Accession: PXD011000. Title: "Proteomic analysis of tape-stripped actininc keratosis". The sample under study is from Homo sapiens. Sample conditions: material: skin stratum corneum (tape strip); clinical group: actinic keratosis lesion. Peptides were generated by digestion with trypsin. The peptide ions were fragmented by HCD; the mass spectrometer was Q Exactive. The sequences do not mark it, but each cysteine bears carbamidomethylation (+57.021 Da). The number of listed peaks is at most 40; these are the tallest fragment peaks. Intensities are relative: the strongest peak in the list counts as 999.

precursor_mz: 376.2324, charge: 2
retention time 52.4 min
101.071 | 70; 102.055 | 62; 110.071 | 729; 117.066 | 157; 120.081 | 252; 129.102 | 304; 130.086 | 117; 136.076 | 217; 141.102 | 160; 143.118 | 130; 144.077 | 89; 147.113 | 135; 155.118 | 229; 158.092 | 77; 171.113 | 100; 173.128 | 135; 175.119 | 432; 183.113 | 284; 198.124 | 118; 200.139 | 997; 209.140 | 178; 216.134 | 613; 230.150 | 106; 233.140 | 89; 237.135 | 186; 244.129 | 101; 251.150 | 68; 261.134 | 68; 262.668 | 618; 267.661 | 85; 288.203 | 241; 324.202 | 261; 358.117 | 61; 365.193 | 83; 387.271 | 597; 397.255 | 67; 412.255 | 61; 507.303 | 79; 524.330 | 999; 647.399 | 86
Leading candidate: AGVHVRI (prob. 0.75)
Measured neutral mass: 750.450 Da
Interpreted peaks: a_2+ at 101.071 | Imm-H at 110.071 | a_3+ at 200.139 | int VH-CO at 209.140 | int VH at 237.135 | y_4++ at 262.668 | y_2+ at 288.203 | b_4+ at 365.193 | y_3+ at 387.271 | y_4-NH3+ at 507.303 | y_4+ at 524.330